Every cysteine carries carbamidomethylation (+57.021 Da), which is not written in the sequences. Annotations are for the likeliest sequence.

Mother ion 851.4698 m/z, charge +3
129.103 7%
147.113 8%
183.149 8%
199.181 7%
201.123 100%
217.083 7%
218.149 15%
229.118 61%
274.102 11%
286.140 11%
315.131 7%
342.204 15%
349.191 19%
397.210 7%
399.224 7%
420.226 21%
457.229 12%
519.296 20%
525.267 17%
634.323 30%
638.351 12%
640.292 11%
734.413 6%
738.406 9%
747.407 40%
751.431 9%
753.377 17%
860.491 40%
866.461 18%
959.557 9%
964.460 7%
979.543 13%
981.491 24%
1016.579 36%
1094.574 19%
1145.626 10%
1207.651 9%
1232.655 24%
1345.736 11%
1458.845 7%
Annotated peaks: 147.113 -> y1 +K, 218.149 -> y2 +A, 349.191 -> y3 +M, 420.226 -> y4 +A, 519.296 -> y5 +V, 634.323 -> y6 +D, 747.407 -> y7 +I, 860.491 -> y8 +L, 959.557 -> y9 +V, 1016.579 -> y10 +G, 1145.626 -> y11 +E, 1232.655 -> y12 +S, 1345.736 -> y13 +L, 229.118 -> b2 +DI, 342.204 -> b3 +I, 457.229 -> b4 +D, 738.406 -> b7 +PIA, 981.491 -> b9 +NE, 1094.574 -> b10 +I, 1207.651 -> b11 +L, 129.103 -> y1-H2O, 964.460 -> b9-NH3, 201.123 -> a2, 217.083 -> int(SE), 274.102 -> int(SEG), 286.140 -> int(EGV), 315.131 -> int(ANE), 397.210 -> int(DPIA), 399.224 -> int(EGVL), 525.267 -> int(PIANE), 638.351 -> int(PIANEI)
Suggested sequence: DIIDPIANEILLSEGVLIDVAMAK - 0.99
Modifications: none
Elemental formula: C114H194N26O37S
Cleavages seen: 19 of 23
Order not shown by the fragments: D1-I2, P5-A7, N8-E9

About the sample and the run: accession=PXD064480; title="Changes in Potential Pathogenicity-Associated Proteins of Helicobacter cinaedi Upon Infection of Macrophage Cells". Origin (species): Helicobacter cinaedi CCUG 18818 = ATCC BAA-847. For digestion, trypsin was used. Spectra from Q Exactive HF.